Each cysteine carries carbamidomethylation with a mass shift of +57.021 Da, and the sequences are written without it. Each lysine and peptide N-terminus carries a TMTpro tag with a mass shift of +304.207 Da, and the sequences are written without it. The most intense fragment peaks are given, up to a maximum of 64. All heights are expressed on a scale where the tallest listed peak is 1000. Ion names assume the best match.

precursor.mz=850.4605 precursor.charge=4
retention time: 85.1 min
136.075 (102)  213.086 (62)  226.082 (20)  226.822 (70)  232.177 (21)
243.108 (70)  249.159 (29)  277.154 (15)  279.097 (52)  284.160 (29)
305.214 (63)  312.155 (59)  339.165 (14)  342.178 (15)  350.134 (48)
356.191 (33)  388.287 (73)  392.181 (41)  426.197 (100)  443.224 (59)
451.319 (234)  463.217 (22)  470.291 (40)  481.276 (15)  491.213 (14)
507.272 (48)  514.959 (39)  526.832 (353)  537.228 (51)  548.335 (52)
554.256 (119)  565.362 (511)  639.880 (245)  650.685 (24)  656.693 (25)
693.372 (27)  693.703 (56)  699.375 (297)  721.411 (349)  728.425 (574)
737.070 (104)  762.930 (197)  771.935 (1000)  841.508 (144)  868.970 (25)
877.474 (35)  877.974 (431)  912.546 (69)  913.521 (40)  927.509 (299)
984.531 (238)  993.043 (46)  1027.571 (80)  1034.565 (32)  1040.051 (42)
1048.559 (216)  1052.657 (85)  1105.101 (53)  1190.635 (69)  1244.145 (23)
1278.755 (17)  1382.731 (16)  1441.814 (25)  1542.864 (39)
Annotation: y1 451.319 | y2 565.362 | y3 728.425 | y4 841.508 | y5 912.546 | y6 1027.571 | y7 1190.635 | b2 507.272 | b3++ 470.291 | b4 1052.657 | b4++ 526.832 | b6 1278.755 | b6++ 639.880 | b7 1441.814 | b7++ 721.411 | b8 1542.864 | b8++ 771.935 | b10++ 877.974 | b11++ 927.509 | b12++ 984.531 | b13++ 1048.559 | b14++ 1105.101 | b16++ 1244.145 | y2-NH3 548.335 | b8-H2O++ 762.930 | b10-H2O++ 868.970 | b13-NH3++ 1040.051 | int(PD) 213.086 | int(NQ) 243.108 | int(LY-CO) 249.159 | int(LY) 277.154 | int(YD) 279.097 | int(PDV) 312.155 | int(VNQ) 342.178 | int(YDA) 350.134 | int(NQL) 356.191 | int(LYD) 392.181 | int(PDVN) 426.197 | int(LYDA) 463.217 | int(PEYT) 491.213 | int(PDVNQ) 554.256 | Y immonium 136.075 | intact tag 305.214
Call: SDKLPEYTPDVNQLYDALYNK (confidence 0.99)
Formula: C136[13C]21H243N29[15N]6O47
Theoretical neutral mass: 3397.8227 Da
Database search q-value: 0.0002
Order taken from the database: S1-D2, P5-E6, P9-D10

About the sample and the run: Digestion: trypsin. Measurements were performed with Orbitrap Fusion Lumos as the instrument.